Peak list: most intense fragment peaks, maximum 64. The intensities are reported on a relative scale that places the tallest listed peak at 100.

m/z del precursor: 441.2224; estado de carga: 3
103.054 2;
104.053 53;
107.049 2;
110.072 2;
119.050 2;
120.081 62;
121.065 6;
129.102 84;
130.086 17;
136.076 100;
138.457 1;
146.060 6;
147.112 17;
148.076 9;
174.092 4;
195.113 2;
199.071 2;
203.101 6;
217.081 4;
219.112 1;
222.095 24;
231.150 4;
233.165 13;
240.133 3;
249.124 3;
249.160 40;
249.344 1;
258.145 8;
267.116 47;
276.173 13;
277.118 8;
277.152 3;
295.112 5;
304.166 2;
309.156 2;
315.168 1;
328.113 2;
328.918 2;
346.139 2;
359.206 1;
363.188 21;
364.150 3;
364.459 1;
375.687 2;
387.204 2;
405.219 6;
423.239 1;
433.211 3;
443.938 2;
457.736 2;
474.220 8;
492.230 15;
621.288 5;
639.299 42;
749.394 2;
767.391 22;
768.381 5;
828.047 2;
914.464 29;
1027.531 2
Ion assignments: 104.053 (imm(M)); 120.081 (imm(F)); 129.102 (y1-H2O); 130.086 (y1-NH3); 136.076 (imm(Y)); 147.112 (y1); 199.071 (ES-H2O internal); 217.081 (ES internal); 249.124 (FE-CO internal); 249.160 (YI-CO internal); 258.145 (y2-H2O); 267.116 (a2); 276.173 (FK internal); 277.118 (FE internal); 277.152 (YI internal); 295.112 (b2); 346.139 (FES-H2O internal); 363.188 (y3); 364.150 (FES internal); 375.687 (y6-NH3++); 423.239 (FKF internal); 457.736 (y7++); 474.220 (y4-H2O); 492.230 (y4); 621.288 (y5-H2O); 639.299 (y5); 767.391 (y6); 914.464 (y7)
Best hit: MYIFKFESEK
Estimated confidence: 99%
Elemental formula: C63H92N12O17S
Calculated mass: 1320.6424 Da
Backbone bonds with an ion: 7 of 9
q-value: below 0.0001
Measured neutral mass: 1320.645 Da
Order not fixed by the main ion series: M1-Y2, S8-E9

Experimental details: Conditions of this sample: material: cell pellet. Peptides were produced with trypsin as the protease. Spectrometer: Q Exactive.